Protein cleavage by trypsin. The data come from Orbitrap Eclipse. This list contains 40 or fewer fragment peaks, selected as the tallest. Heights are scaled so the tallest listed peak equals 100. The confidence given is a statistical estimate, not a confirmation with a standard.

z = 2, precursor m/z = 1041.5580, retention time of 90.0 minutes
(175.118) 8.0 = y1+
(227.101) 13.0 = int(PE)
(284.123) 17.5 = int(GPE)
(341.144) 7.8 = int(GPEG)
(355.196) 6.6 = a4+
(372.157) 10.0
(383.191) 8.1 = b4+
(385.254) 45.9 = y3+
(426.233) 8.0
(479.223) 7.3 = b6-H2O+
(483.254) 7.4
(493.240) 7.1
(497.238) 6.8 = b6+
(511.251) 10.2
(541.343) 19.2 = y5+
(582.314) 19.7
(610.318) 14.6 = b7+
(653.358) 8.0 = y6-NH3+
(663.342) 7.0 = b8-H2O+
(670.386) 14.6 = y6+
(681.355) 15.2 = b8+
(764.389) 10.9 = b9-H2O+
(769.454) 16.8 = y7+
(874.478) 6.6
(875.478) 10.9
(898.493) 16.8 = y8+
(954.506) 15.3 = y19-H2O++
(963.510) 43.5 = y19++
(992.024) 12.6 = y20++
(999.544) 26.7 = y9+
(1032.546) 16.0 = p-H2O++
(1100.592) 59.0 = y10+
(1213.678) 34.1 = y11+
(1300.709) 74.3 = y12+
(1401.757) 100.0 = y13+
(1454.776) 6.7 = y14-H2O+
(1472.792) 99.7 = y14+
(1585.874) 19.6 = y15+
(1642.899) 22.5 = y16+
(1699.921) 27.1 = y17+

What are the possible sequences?
VGPEGGLATSLTTEVEGVPLR
How sure: secure

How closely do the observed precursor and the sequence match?
Using the theoretical m/z of 1041.5575, one obtains an error of +0.5 ppm.

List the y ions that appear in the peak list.
y1, y3, y5, y6, y7, y8, y9, y10, y11, y12, y13, y14, y15, y16, y17, y19 and y20.

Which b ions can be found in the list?
b4, b6, b7 and b8.